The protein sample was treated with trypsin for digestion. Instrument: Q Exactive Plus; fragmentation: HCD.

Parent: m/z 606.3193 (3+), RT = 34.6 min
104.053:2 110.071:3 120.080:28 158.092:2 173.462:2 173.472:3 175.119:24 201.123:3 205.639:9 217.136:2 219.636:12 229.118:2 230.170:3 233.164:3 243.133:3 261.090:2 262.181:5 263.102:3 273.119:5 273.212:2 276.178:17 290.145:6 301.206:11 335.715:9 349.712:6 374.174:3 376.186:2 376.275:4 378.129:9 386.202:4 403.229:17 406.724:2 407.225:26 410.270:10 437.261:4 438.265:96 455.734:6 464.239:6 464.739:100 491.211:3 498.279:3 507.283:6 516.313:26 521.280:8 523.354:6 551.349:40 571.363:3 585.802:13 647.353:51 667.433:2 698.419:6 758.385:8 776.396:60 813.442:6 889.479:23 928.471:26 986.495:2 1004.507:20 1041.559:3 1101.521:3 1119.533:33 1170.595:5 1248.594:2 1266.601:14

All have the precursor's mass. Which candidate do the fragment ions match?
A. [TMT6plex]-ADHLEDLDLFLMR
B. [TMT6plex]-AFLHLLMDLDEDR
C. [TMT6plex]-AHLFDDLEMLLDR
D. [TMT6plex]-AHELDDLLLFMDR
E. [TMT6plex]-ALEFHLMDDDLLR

[TMT6plex]-AHLFDDLEMLLDR, choice C. Matched b and y ions stand at 3 for A, 6 for B, 25 for C, 6 for D and 3 for E.

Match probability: 99%
Peak assignments:
| m/z | ion |
|---|---|
| 104.053 | Imm-M |
| 110.071 | Imm-H |
| 120.080 | Imm-F |
| 158.092 | y1-NH3 |
| 175.119 | y1 |
| 201.123 | int. DL-CO |
| 219.636 | b2++ |
| 229.118 | int. DL |
| 230.170 | intact tag |
| 243.133 | int. LE |
| 261.090 | int. EM |
| 263.102 | int. FD |
| 273.119 | y2-NH3 |
| 273.212 | a1 |
| 276.178 | b3++ |
| 290.145 | y2 |
| 301.206 | b1 |
| 349.712 | b4++ |
| 374.174 | int. LEM |
| 376.186 | int. LFD |
| 378.129 | int. FDD |
| 386.202 | y3-NH3 |
| 403.229 | y3 |
| 407.225 | b5++ |
| 410.270 | a2 |
| 438.265 | b2 |
| 455.734 | b6-H2O++ |
| 464.739 | b6++ |
| 491.211 | int. LFDD |
| 516.313 | y4 |
| 521.280 | b7++ |
| 523.354 | a3 |
| 551.349 | b3 |
| 585.802 | b8++ |
| 647.353 | y5 |
| 698.419 | b4 |
| 758.385 | y6-H2O |
| 776.396 | y6 |
| 813.442 | b5 |
| 889.479 | y7 |
| 928.471 | b6 |
| 986.495 | y8-H2O |
| 1004.507 | y8 |
| 1041.559 | b7 |
| 1101.521 | y9-H2O |
| 1119.533 | y9 |
| 1170.595 | b8 |
| 1248.594 | y10-H2O |
| 1266.601 | y10 |